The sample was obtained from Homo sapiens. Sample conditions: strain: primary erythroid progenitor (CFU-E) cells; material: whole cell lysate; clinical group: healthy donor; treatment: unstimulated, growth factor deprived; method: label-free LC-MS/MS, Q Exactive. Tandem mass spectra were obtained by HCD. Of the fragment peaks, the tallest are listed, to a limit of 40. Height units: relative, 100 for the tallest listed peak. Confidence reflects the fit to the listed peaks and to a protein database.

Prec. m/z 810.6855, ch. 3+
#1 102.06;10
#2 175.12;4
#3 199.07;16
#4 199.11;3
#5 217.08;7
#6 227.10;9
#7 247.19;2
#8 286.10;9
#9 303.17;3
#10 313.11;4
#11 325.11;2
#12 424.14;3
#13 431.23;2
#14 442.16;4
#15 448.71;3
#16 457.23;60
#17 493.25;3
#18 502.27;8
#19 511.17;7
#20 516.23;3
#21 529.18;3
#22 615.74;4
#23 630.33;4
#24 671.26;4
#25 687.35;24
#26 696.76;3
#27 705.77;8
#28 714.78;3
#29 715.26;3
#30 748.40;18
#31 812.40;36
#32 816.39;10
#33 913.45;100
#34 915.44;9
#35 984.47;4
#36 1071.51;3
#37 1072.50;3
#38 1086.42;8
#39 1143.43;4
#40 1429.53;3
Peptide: (-17.03)-QNSESGEKNEGSESAPEGQAQQR
Confidence: very high, 99%
PTMs: cyclisation to pyroglutamate on the N-terminus
Formula: C94H148N32O44
Error: +0.8 ppm
Matched intensity: 77%
Organism: Homo sapiens
Precursor neutral mass: 2429.035 Da
Ion assignments: 913.45 = y8; 457.23 = y8++; 687.35 = y6; 199.07 = int. SE-H2O; 816.39 = y7; 102.06 = imm E; 227.10 = int. PE; 1086.42 = b10; 502.27 = y4; 511.17 = b5-H2O; 217.08 = int. SE; 984.47 = y9; 313.11 = b3; 671.26 = b13-H2O++; 615.74 = b12++; 1143.43 = b11; 442.16 = b4; 630.33 = y5; 175.12 = y1; 529.18 = b5; 1071.51 = y10; 199.11 = int. PE-CO; 714.78 = b14-H2O++; 715.26 = b7; 448.71 = y8-NH3++; 424.14 = b4-H2O; 1429.53 = b14-NH3; 303.17 = y2; 431.23 = y3